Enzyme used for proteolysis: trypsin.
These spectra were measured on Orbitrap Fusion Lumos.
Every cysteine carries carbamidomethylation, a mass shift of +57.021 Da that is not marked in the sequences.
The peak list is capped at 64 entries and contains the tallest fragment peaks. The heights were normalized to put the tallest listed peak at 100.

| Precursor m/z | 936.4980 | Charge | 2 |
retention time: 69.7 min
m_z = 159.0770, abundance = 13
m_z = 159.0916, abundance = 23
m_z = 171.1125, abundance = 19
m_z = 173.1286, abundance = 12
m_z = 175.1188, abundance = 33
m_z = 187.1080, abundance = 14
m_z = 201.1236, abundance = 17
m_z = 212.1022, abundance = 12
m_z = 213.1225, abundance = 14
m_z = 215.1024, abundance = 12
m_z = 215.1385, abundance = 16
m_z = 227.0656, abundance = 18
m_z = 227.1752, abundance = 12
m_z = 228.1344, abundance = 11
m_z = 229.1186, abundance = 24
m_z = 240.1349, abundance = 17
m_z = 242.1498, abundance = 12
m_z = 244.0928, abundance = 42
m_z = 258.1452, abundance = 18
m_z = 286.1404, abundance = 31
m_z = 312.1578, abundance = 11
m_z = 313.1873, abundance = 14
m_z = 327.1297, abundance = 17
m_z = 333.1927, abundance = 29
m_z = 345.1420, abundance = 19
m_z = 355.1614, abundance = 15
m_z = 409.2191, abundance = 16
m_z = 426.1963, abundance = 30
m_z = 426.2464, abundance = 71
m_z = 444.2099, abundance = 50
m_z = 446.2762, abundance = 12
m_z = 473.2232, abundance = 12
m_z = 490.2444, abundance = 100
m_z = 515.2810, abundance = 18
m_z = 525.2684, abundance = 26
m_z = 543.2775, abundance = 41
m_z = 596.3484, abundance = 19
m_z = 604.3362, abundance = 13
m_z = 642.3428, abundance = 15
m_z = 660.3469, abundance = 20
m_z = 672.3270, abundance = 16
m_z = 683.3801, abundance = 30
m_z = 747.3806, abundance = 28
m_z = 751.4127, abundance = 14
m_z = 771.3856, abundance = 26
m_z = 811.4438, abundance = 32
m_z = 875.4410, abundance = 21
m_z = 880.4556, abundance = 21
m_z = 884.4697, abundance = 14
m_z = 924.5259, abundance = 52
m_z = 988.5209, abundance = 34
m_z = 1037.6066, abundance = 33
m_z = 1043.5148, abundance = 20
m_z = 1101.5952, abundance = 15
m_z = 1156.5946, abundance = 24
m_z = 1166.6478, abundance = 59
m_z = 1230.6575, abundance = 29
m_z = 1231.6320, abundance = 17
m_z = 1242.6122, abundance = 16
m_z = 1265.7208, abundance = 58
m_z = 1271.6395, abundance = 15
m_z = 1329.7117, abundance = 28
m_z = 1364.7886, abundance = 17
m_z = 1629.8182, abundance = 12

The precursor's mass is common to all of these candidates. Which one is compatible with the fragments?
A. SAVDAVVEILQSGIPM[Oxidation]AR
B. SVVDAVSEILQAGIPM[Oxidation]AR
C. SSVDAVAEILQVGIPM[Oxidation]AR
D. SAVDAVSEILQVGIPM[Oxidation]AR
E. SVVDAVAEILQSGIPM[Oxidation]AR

Best fit: A

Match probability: 0.99
Peak labels:
mz,ion
159.08,b2
175.12,y1
240.13,b3-H2O
258.15,b3
286.14,internal AVD
355.16,b4-H2O
426.20,b5-H2O
426.25,y4-CH4SO
444.21,b5
473.22,y4-NH3
490.24,y4
515.28,a6
525.27,b6-H2O
543.28,b6
596.35,y6-CH4SO
642.34,b7
660.35,y6
683.38,y7-CH4SO
747.38,y7
771.39,b8
811.44,y8-CH4SO
875.44,y8
884.47,b9
924.53,y9-CH4SO
988.52,y9
1037.61,y10-CH4SO
1101.60,y10
1166.65,y11-CH4SO
1230.66,y11
1265.72,y12-CH4SO
1329.71,y12
1364.79,y13-CH4SO